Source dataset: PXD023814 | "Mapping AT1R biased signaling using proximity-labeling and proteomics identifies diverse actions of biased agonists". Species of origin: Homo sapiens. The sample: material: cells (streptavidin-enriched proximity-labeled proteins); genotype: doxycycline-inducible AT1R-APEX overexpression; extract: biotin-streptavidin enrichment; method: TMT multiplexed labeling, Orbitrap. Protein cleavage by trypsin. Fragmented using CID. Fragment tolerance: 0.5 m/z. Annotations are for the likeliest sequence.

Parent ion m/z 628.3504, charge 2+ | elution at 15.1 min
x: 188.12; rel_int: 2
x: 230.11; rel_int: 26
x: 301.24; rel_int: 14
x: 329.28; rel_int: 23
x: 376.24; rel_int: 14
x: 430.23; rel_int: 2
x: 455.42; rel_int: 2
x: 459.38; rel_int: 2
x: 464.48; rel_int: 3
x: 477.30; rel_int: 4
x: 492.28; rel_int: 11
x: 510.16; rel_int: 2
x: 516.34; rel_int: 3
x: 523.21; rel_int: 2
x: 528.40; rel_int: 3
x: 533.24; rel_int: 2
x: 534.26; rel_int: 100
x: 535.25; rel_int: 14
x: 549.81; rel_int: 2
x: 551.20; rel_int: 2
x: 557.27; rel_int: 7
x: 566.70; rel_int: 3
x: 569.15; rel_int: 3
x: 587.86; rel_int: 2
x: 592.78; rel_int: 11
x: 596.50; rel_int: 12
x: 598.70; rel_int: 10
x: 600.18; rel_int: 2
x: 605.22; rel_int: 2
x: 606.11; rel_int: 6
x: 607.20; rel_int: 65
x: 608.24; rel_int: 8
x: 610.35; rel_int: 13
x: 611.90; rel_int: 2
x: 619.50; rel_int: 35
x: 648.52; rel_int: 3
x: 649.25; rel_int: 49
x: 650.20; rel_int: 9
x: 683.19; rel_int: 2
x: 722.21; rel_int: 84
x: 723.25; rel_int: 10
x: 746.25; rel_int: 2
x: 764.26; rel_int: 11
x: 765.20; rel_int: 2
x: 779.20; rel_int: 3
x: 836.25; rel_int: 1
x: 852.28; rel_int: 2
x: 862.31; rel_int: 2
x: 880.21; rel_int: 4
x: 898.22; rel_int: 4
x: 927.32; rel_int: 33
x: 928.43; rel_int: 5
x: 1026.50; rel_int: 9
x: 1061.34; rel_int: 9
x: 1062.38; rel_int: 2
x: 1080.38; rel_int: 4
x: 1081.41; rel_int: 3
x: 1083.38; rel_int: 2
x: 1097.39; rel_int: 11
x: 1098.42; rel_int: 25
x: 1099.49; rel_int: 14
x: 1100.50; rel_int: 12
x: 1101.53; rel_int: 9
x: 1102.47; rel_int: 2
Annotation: 301.24 -> a1, 329.28 -> b1, 376.24 -> y1, 477.30 -> y2, 492.28 -> b2, 516.34 -> y3-H2O, 534.26 -> y3, 535.25 -> y3 isotope, 607.20 -> b3, 608.24 -> b3 isotope, 619.50 -> parent-H2O++, 649.25 -> y4, 650.20 -> y4 isotope, 722.21 -> b4, 723.25 -> b4 isotope, 746.25 -> y5-H2O, 764.26 -> y5, 765.20 -> y5 isotope, 779.20 -> b5, 862.31 -> b6-H2O, 880.21 -> b6, 927.32 -> y6, 928.43 -> y6 isotope
ID: [TMT6plex]-VYDDGTK[TMT6plex] (99%)
Modified residues: a TMT 6/10/11-plex tag on the N-terminus and a TMT 6/10/11-plex tag on K7
Chemical formula: C50[13C]8H92N10[15N]2O18
Share of listed intensity explained: 68%
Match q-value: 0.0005
Measured neutral mass: 1254.686 Da
Residues the ladder does not order: none